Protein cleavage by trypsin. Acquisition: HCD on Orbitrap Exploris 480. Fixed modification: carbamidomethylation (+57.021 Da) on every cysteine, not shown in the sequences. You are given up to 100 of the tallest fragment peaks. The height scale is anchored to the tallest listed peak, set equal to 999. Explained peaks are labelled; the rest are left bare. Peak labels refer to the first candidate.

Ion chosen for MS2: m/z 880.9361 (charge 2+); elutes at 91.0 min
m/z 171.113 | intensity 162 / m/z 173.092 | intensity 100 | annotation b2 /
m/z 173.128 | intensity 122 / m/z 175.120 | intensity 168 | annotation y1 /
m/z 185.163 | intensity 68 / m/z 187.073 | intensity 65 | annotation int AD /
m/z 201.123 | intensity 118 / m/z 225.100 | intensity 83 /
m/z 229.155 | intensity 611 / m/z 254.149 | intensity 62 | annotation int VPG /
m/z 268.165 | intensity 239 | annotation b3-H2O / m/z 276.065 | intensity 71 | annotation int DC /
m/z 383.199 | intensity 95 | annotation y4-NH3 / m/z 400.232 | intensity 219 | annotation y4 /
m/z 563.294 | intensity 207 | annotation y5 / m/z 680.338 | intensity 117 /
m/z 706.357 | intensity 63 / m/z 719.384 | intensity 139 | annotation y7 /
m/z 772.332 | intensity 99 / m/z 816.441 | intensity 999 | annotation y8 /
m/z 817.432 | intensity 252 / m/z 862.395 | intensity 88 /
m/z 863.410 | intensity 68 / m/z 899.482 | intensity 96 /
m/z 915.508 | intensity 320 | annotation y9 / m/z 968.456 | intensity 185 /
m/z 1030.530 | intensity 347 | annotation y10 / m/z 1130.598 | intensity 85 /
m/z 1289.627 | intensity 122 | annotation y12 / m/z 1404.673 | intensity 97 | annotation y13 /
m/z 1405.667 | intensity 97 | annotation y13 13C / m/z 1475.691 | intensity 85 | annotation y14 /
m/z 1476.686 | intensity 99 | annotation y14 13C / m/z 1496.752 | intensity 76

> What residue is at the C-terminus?
Arginine (R).

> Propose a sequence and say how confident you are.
{"ATLADCVDVPGVYPAGR": "high"}